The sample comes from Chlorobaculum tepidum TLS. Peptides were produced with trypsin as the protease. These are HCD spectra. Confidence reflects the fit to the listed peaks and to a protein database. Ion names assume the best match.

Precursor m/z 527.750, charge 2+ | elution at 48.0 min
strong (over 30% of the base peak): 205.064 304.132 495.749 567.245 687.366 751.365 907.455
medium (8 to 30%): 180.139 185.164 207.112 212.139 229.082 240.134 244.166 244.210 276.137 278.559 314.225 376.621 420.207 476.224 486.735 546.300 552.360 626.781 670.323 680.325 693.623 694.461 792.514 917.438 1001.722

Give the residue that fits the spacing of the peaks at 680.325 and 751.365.
Peak-to-peak difference 71.040; matches alanine (A), residue mass 71.037.

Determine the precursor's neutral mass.
1053.485 Da, obtained as 2 × (m/z − 1.00728).

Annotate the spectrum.
205.064 b2
240.134 b3-CH4SO
276.137 a3
304.132 b3
420.207 y4
495.749 prec-CH4SO++
567.245 y5
680.325 y6
687.366 y7-CH4SO
751.365 y7
907.455 y9

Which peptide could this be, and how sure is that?
M[Oxidation]GVALM[Oxidation]SGEK
Match confidence: firm, 99%

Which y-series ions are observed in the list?
y4, y5, y6, y7 and y9.

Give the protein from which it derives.
Formate-dependent phosphoribosylglycinamide formyltransferase (purT, Q8KDJ0), residues 357 to 366.

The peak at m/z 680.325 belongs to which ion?
Peak at m/z 680.325, assigned y6: the last 6 residues (LMSGEK), charge 1+.

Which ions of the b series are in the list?
b2 and b3.